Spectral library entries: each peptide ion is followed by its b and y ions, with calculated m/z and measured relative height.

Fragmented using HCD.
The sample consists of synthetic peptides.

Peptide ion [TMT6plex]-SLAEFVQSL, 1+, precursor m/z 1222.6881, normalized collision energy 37
#1 132.1019(10) (y1)
#2 317.2022(350) (b1)
#3 430.2863(360) (b2)
#4 501.3234(420) (b3)
#5 630.3660(999) (b4)
#6 777.4344(509) (b5)
#7 876.5028(150) (b6)
#8 1004.5614(60) (b7)
#9 1091.5934(10) (b8)

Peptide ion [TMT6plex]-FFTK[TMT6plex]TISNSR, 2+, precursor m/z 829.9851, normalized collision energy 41
#1 175.1190(709) (y1)
#2 262.1510(110) (y2)
#3 376.1939(110) (y3)
#4 377.2386(999) (b1)
#5 463.2259(430) (y4)
#6 524.3070(380) (b2)
#7 542.3338(480) (b5^2+)
#8 576.3100(200) (y5)
#9 598.8758(140) (b6^2+)
#10 625.3547(140) (b3)
#11 641.8694(160) (y9^2+)
#12 642.3918(370) (b7^2+)
#13 677.3577(170) (y6)
#14 699.4133(360) (b8^2+)
#15 742.9293(180) (b9^2+)
#16 1034.6156(150) (y7)
#17 1135.6632(210) (y8)
#18 1282.7317(629) (y9)
#19 1283.7764(140) (b7)

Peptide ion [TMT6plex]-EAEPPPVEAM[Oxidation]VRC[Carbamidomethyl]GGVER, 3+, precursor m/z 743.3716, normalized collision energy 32
#1 175.1190(420) (y1)
#2 304.1616(20) (y2)
#3 359.2128(230) (b1)
#4 430.2499(170) (b2)
#5 460.2514(20) (y4)
#6 466.7402(50) (y8^2+)
#7 517.2729(40) (y5)
#8 559.2925(999) (b3)
#9 575.7764(300) (y10^2+)
#10 656.3453(180) (b4)
#11 677.3035(80) (y6)
#12 738.3583(260) (y13^2+)
#13 753.3980(20) (b5)
#14 786.8847(30) (y14^2+)
#15 835.4111(460) (y15^2+)
#16 899.9324(20) (y16^2+)
#17 913.4423(40) (b15^2+)
#18 935.4509(120) (y17^2+)
#19 949.5192(50) (b7)
#20 962.9766(20) (b16^2+)
#21 1027.4978(130) (b17^2+)
#22 1078.5618(80) (b8)